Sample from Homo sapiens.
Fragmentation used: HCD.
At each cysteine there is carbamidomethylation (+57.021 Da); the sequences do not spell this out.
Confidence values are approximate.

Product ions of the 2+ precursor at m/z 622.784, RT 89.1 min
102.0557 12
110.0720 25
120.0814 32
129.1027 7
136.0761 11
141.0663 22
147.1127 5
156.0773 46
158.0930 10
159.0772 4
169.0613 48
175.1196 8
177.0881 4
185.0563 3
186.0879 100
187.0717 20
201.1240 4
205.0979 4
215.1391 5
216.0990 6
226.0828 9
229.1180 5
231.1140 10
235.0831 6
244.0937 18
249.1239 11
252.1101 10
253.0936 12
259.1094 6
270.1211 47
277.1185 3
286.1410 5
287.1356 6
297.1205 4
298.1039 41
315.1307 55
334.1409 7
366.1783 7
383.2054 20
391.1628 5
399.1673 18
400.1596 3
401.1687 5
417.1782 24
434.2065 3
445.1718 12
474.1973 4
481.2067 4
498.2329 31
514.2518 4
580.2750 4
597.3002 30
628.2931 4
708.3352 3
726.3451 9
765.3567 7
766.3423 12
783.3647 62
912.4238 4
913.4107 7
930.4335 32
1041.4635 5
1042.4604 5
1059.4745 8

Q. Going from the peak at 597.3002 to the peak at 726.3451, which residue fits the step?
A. The two peaks differ by 129.0449; this matches glutamate (E), residue mass 129.0426.

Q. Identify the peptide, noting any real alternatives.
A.
1. ANEFGEVDLNH (0.99)

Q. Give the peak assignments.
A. y1 +H 156.08, y2 +N 270.12, y3 +L 383.21, y4 +D 498.23, y5 +V 597.30, y6 +E 726.35, y7 +G 783.36, y8 +F 930.43, y9 +E 1059.47, b2 +AN 186.09, b3 +E 315.13, y2-H2O 252.11, y2-NH3 253.09, y3-NH3 366.18, y4-NH3 481.21, y5-NH3 580.28, y6-H2O 708.34, y7-H2O 765.36, y7-NH3 766.34, y8-H2O 912.42, y8-NH3 913.41, y9-H2O 1041.46, y9-NH3 1042.46, b2-NH3 169.06, b3-H2O 297.12, b3-NH3 298.10, b4-NH3 445.17, a2 158.09, a3 287.14, internal GE-CO 159.08, internal GE 187.07, internal EV-CO 201.12, internal FG 205.10, internal NE-CO 216.10, internal NE-H2O 226.08, internal EV 229.12, internal NE 244.09, internal EF-CO 249.12, internal EF-H2O 259.11, internal EF 277.12, internal GEV 286.14, internal EFG 334.14, internal NEF 391.16, internal GEVD 401.17, imm E 102.06, imm H 110.07, imm F 120.08

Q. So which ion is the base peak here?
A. m/z 186.0879, ion b2, the first 2 residues (AN), charge 1+.